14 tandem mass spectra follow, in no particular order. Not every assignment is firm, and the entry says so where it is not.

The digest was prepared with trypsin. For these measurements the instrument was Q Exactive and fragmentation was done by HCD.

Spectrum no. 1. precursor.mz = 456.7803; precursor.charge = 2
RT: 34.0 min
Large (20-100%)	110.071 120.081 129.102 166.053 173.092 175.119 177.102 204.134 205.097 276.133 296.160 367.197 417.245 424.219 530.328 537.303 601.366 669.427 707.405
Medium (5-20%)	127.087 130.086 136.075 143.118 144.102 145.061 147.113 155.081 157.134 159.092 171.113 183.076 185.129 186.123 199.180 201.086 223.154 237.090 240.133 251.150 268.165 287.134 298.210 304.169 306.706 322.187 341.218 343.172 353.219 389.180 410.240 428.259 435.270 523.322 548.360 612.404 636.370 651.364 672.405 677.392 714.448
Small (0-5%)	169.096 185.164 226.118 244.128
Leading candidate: SGVGPAALLK
ID confidence: very likely
Interpreted peaks: y7 (669.427); y1-H2O (129.102); y1 (147.113); y6 (612.404); y1-NH3 (130.086); b2 (145.061); y6²⁺ (306.706); b3-H2O (226.118); b3 (244.128)

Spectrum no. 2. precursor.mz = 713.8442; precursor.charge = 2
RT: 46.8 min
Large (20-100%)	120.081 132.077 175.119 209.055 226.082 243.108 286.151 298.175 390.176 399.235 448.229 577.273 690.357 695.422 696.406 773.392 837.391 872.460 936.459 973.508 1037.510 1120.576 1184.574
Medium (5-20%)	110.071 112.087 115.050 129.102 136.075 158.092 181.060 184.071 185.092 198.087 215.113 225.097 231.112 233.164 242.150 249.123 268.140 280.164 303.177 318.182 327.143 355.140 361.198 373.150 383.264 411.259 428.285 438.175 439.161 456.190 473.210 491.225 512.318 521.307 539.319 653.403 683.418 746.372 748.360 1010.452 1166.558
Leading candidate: NQFTVM(ox)LESWR
ID confidence: near certain
Interpreted peaks: b2 (243.108); y1 (175.119); y9-CH4SO (1120.576); y8-CH4SO (973.508); b2-NH3 (226.082); y6-CH4SO (773.392); y7-CH4SO (872.460); y8 (1037.510); y6 (837.391); y3 (448.229); immonium F (120.081); y5 (690.357); b3 (390.176); y9 (1184.574); y4 (577.273); y7 (936.459); b3-NH3 (373.150); y1-NH3 (158.092); y9-H2O (1166.558); b4-H2O (473.210); a2 (215.113); y2 (361.198); internal FT (249.123); b4 (491.225); immonium R-NH3 (112.087); internal FT-H2O (231.112); b2-H2O (225.097)

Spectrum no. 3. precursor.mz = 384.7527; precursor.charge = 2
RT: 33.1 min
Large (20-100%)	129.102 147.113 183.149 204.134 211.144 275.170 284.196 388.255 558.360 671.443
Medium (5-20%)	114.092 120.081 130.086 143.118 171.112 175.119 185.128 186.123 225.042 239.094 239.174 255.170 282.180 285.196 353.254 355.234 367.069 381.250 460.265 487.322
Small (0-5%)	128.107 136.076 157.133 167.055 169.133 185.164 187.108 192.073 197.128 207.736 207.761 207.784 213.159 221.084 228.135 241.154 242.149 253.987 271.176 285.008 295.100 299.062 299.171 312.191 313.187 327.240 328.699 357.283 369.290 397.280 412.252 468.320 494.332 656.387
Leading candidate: PALVIGAK
ID confidence: toss-up
Other contenders: LPAVIQK (long shot)
The fragments do not clearly separate these candidates.
Interpreted peaks for the leading candidate: y3 (275.170); internal ALV (284.196); y4 (388.255); y7 (671.443); y1-H2O (129.102); y1 (147.113); b3 (282.180); y1-NH3 (130.086); y5 (487.322); b4 (381.250); a4 (353.254); internal ALVI (397.280); internal IGA (242.149); b5 (494.332)

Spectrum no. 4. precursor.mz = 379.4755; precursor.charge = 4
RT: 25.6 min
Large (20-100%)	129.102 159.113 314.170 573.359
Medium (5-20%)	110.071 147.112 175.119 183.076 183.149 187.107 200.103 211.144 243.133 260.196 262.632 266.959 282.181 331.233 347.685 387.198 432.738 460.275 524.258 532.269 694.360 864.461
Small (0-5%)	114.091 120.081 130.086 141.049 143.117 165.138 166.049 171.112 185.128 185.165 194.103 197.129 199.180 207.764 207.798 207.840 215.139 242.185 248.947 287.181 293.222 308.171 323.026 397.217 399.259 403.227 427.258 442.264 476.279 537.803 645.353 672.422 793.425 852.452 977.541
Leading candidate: AQIKPLAVGIHPDR
ID confidence: near certain
Interpreted peaks: y3 (387.198); immonium H (110.071); y6 (694.360); y1 (175.119); y4²⁺ (262.632); y4 (524.258); y8 (864.461); b2 (200.103); internal PLA (282.181); y8²⁺ (432.738); y6²⁺ (347.685); b2-NH3 (183.076); y7 (793.425); y7²⁺ (397.217); y3²⁺ (194.103); internal GIH (308.171); y9 (977.541); y10²⁺ (537.803)

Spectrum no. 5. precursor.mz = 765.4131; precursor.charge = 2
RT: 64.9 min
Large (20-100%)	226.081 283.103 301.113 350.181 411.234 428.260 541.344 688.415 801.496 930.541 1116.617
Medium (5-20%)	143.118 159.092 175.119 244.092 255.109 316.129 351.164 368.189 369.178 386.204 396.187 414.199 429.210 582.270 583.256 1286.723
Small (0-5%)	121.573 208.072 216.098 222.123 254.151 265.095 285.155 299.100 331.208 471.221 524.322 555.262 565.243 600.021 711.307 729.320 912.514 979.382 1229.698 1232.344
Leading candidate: ENGIWELFLPGVR
ID confidence: near certain
Interpreted peaks: y9 (1116.617); y4 (428.260); y8 (930.541); y6 (688.415); y7 (801.496); b3 (301.113); b3-H2O (283.103); b2-H2O (226.081); y5 (541.344); y4-NH3 (411.234); immonium W (159.092); internal WE (316.129); b5-H2O (582.270); b4-H2O (396.187); y1 (175.119); b2 (244.092); y11 (1286.723); a4 (386.204); internal IWE (429.210); b4 (414.199); b5-NH3 (583.256); a2 (216.098); b6-H2O (711.307); y5-NH3 (524.322); b6 (729.320); internal PGV (254.151); internal NGI (285.155); y10 (1229.698); y3 (331.208)

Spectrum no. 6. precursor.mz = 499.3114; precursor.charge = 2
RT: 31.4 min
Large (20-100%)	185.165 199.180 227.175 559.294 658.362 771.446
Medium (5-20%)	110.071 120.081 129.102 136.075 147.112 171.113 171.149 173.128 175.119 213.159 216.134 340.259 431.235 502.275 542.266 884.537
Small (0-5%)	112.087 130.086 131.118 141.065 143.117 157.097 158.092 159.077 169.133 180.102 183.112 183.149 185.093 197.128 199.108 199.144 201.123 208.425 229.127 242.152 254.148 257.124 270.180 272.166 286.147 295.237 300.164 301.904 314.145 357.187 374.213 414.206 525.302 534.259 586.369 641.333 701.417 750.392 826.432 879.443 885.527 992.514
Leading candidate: ILLVGAGGAAR
ID confidence: near certain
Interpreted peaks: y7 (559.294); b2 (227.175); a2 (199.180); y8 (658.362); y9 (771.446); internal LV-CO (185.165); b3 (340.259); y1 (175.119); y5 (431.235); y6 (502.275); internal VG-CO (129.102); y10 (884.537); internal LV (213.159); y7-NH3 (542.266); y8-NH3 (641.333); y1-NH3 (158.092); internal LVG (270.180); y4-NH3 (357.187); y4 (374.213); y5-NH3 (414.206); y3-NH3 (300.164); internal AGGA (257.124); internal VG (157.097); y2-NH3 (229.127); immonium R-NH3 (112.087)

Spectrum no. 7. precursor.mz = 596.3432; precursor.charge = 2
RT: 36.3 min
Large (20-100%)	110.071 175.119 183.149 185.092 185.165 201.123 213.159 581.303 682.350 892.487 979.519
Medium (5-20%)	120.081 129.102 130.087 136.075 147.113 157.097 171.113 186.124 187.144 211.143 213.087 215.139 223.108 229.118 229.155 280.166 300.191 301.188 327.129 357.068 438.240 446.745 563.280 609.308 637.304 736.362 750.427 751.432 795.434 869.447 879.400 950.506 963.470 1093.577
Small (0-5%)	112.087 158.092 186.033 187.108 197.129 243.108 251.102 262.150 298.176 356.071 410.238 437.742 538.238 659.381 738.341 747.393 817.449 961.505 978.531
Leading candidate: VISPITGYVSR
ID confidence: near certain
Interpreted peaks: a2 (185.165); y6 (682.350); y9 (979.519); y8 (892.487); b2 (213.159); y5 (581.303); internal PI-CO (183.149); y1 (175.119); internal SP (185.092); internal IS (201.123); y7 (795.434); y8²⁺ (446.745); internal SP-CO (157.097); immonium Y (136.075); internal PI (211.143); internal IT-CO (187.144); internal ISP-H2O (280.166); internal IT (215.139); b3 (300.191); internal ISP (298.176); y1-NH3 (158.092); internal VS (187.108); immonium R-NH3 (112.087); y9-H2O (961.505); y8-H2O²⁺ (437.742); y2 (262.150); internal IT-H2O (197.129)

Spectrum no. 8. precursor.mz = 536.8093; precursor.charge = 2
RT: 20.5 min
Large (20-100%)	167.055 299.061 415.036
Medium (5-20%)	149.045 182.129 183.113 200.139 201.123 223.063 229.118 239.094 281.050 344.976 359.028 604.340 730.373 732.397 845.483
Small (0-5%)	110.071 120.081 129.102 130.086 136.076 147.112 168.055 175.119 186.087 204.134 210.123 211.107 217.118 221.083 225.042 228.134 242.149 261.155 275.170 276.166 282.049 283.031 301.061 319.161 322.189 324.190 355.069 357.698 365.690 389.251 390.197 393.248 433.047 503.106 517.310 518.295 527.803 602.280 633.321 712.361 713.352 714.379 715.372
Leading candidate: QVLQSQLTR
ID confidence: near certain
Interpreted peaks: y7 (845.483); y5 (604.340); a2 (200.139); y6 (732.397); parent-H2O²⁺ (527.803); y1 (175.119); y6-NH3 (715.372); b2-H2O (210.123); b2 (228.134); y2 (276.166); y4 (517.310); y3 (389.251); b3-NH3 (324.190); y6-H2O²⁺ (357.698); b2-NH3 (211.107)

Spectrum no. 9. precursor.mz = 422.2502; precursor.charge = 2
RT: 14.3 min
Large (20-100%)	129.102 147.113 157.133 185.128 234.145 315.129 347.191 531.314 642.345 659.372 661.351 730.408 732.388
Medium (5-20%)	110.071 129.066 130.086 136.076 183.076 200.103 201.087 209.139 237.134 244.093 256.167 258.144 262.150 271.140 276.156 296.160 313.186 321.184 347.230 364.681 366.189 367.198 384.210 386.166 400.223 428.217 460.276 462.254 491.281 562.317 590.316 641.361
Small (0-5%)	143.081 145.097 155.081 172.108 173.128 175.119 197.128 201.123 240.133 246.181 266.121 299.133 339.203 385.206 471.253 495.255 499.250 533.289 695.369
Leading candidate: LAQALAEK
ID confidence: near certain
Interpreted peaks: a2 (157.133); b2 (185.128); y7 (730.408); y1 (147.113); y5 (531.314); y1-H2O (129.102); y6-NH3 (642.345); y3 (347.191); y6 (659.372); y4 (460.276); internal AQ (200.103); y1-NH3 (130.086); b3 (313.186); y6-H2O²⁺ (321.184); y2-H2O (258.144); y2 (276.156); internal AQA (271.140); b3-NH3 (296.160); b4-NH3 (367.198); y6-H2O (641.361); internal AE (201.087); internal ALA (256.167); internal AE-H2O (183.076); internal AQ-CO (172.108); internal ALAE (385.206)

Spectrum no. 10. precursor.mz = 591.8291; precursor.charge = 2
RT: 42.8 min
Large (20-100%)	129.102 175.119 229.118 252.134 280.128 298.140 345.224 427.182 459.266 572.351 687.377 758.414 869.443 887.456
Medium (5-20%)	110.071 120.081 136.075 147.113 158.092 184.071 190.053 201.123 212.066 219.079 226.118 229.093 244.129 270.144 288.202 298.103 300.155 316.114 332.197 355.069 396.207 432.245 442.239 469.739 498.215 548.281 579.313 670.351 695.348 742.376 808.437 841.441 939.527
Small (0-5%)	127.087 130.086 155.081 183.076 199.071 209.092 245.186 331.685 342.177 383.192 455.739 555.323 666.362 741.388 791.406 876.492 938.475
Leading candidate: KDPALHEFLL
ID confidence: very likely
Interpreted peaks: immonium H (110.071); b7²⁺ (396.207); immonium F (120.081); b2 (244.129); b2-H2O (226.118); b8²⁺ (469.739); y8 (939.527); b7 (791.406); y2 (245.186); b6²⁺ (331.685); b8 (938.475)

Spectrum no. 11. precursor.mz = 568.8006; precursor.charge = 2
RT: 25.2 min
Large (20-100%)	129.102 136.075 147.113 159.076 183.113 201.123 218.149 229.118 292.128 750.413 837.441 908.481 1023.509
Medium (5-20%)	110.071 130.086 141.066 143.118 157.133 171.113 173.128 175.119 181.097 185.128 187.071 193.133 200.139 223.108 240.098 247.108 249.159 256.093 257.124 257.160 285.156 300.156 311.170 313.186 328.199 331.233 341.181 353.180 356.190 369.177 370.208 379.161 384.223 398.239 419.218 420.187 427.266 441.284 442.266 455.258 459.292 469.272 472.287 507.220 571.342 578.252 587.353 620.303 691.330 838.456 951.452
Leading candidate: LDASYQQLAK
ID confidence: near certain
Interpreted peaks: b2 (229.118); immonium Y (136.075); a2 (201.123); y7 (837.441); y8 (908.481); y9 (1023.509); y6 (750.413); internal YQ (292.128); y1 (147.113); internal AS (159.076); y1-H2O (129.102); y2 (218.149); y5 (587.353); y4 (459.292); y3 (331.233); y4-H2O (441.284); internal QQ (257.124); internal DA (187.071); internal AS-H2O (141.066); b3 (300.156); internal LA-CO (157.133); y4-NH3 (442.266); y1-NH3 (130.086); internal YQQ (420.187); internal SYQQ (507.220); internal LA (185.128); b4-H2O (369.177); internal SYQ (379.161); internal QLA (313.186); y2-H2O (200.139); internal QQL (370.208)

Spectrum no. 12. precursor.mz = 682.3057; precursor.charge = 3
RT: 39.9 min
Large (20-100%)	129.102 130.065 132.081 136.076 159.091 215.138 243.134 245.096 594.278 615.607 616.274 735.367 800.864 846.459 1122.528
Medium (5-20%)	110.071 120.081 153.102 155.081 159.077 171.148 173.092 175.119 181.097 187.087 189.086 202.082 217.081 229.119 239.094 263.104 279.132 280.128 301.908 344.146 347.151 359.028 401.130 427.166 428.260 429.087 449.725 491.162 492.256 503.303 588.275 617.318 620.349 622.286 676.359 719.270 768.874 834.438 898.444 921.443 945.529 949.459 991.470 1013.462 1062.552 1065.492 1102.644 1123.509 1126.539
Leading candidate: EAPM(ox)MDEVLDYDKVM(ox)AR
ID confidence: very likely
Interpreted peaks: y6 (735.367); y15³⁺ (615.607); immonium Y (136.076); y13²⁺ (800.864); y1 (175.119); y5 (620.349); y8 (1013.462); y7 (898.444); y7²⁺ (449.725); a2 (173.092); y4 (492.256); y7-CH4SO (834.438); y4-CH4SO (428.260); b4-H2O (427.166); y9-CH4SO (1062.552); y9 (1126.539); b3-H2O (280.128)

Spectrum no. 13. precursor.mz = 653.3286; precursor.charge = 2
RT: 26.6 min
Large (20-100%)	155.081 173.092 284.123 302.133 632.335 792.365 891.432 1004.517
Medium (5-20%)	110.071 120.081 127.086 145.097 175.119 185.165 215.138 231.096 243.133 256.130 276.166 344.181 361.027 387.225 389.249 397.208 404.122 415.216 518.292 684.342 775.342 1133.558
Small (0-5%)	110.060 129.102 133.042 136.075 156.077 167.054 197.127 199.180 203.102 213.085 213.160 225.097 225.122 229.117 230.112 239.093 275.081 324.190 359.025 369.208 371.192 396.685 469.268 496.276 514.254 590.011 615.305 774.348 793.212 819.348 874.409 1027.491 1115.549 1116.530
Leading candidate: ATELVC(cam)NEITR
ID confidence: near certain
Interpreted peaks: y6 (792.365); y7 (891.432); b3-H2O (284.123); b2-H2O (155.081); y8 (1004.517); b3 (302.133); y5 (632.335); b2 (173.092); y9 (1133.558); y1 (175.119); a2 (145.097); internal EL (243.133); y3 (389.249); b4 (415.216); internal TE (231.096); y2 (276.166); y6-NH3 (775.342); internal IT (215.138); internal TEL (344.181); internal C(cam)NE (404.122); y4 (518.292); b4-H2O (397.208); internal LV-CO (185.165); a4 (387.225); internal TE-H2O (213.085); internal IT-H2O (197.127); y6²⁺ (396.685); y9-H2O (1115.549); immonium C(cam) (133.042); y7-NH3 (874.409); internal EL-H2O (225.122); y6-H2O (774.348); internal TE-CO (203.102); y5-NH3 (615.305); internal LV (213.160); y9-NH3 (1116.530); internal C(cam)N (275.081); b5-H2O (496.276)

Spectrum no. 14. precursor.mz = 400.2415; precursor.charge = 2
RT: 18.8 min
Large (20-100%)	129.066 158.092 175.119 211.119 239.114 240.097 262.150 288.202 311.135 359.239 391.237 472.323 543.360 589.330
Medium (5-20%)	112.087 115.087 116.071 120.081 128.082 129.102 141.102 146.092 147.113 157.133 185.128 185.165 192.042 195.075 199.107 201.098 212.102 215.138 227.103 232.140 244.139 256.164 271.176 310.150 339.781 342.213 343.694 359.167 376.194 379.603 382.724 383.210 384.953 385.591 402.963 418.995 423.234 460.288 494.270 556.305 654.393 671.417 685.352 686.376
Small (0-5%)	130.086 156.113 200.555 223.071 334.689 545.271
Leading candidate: QQALALR
ID confidence: near certain
Interpreted peaks: y5 (543.360); y1 (175.119); y3 (359.239); parent-H2O²⁺ (391.237); b2-NH3 (240.097); y4 (472.323); b3-NH3 (311.135); y2 (288.202); y1-NH3 (158.092); b2-H2O (239.114); immonium R-NH3 (112.087); y2-NH3 (271.176); internal AL-CO (157.133); internal AL (185.128); b5-H2O (494.270); y6-NH3 (654.393); y6 (671.417); internal ALA (256.164); y3-NH3 (342.213); b3-H2O (310.150); b4-H2O (423.234)